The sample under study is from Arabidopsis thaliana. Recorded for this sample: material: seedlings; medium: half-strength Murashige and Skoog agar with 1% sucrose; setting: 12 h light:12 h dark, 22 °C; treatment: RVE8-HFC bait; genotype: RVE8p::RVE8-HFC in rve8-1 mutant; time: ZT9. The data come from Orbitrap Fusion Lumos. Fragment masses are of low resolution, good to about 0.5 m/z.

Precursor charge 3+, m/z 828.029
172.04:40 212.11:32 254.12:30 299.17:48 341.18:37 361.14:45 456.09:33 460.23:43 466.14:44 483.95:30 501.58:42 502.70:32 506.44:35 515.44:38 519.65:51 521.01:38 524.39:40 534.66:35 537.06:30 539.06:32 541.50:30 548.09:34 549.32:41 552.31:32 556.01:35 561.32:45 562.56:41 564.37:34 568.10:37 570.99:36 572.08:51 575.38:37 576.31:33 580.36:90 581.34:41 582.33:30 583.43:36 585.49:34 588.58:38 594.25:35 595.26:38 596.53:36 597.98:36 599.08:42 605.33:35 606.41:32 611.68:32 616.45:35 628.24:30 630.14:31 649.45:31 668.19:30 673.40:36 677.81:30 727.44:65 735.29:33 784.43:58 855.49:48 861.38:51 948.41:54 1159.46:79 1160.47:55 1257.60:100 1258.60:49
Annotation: -
Peptide matches: unassigned
Neutral mass: 2481.065 Da